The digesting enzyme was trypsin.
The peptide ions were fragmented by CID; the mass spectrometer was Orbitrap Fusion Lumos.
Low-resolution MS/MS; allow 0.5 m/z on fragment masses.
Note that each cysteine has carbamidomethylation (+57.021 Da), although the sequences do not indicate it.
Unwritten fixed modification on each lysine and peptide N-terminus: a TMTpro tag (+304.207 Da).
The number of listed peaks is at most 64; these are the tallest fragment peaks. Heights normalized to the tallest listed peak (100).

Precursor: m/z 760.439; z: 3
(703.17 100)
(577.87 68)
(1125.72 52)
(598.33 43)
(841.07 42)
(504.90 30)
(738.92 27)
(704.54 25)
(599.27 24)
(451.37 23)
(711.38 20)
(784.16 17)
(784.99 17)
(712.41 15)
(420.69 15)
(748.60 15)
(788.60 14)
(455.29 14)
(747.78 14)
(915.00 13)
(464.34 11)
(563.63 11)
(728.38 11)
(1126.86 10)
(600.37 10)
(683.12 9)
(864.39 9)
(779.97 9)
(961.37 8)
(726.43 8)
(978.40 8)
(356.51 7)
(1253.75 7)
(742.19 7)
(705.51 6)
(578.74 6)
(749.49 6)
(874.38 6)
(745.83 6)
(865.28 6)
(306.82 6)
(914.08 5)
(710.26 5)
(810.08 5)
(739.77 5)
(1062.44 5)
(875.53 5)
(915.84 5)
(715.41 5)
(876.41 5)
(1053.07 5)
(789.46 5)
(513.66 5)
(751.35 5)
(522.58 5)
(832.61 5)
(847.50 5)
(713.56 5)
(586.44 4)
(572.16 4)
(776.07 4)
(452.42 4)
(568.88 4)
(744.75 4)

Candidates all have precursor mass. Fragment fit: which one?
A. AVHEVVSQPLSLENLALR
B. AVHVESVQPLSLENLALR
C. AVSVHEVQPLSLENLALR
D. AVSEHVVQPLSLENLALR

B
Matches (b and y ions) = 15 for A, 19 for B, 15 for C and 14 for D.

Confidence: 99%
What each peak is:
586.44  y5
715.41  y6
1125.72  y10
563.63  y10++
1253.75  y11
306.82  b3++
711.38  b4
420.69  b5++
464.34  b6++
577.87  b8++
683.12  b10++
726.43  b11++
847.50  b13++
1053.07  b17++
455.29  y4-NH3 or b6-H2O++
1126.86  y10 13C